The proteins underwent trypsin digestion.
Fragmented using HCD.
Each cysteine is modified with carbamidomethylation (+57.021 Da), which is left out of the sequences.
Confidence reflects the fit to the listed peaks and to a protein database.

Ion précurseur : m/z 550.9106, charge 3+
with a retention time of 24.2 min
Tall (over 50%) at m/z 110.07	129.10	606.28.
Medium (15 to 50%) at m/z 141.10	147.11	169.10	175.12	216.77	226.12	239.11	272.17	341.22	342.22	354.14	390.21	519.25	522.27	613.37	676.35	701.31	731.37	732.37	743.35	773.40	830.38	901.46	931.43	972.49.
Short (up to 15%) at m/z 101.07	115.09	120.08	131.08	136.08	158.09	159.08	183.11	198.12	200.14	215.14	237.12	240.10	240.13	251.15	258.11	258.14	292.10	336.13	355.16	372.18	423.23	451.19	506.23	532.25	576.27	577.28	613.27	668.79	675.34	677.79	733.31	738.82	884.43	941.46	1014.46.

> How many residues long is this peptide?
Length: 15 residues.

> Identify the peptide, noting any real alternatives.
APQEFM[+15.9949]TSHSEAGSR
Confidence: secure, 99%

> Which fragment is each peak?
Q immonium (101.07), H immonium (110.07), F immonium (120.08), a2 (141.10), y1-NH3 (158.09), b2 (169.10), y1 (175.12), EAG-H2O internal (240.10), EAG internal (258.11), HSE-H2O internal (336.13), HSE internal (354.14), PQE internal (355.16), y7^2+ (372.18), y4 (390.21), y5 (519.25), y6 (606.28), y11^2+ (613.27), y12-H2O^2+ (668.79), y12^2+ (677.79), y13-NH3^2+ (733.31), y7 (743.35), y8 (830.38), y9 (931.43), y10-CH4SO (1014.46)

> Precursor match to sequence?
Against the calculated m/z of 550.9107, the error is -0.3 ppm.

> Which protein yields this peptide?
ADP-dependent glucokinase (ADPGK, Q9BRR6, Homo sapiens), residues 429 to 443.

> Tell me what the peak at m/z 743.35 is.
The signal at m/z 743.35 corresponds to y7, namely the last 7 residues (HSEAGSR), charge 1+.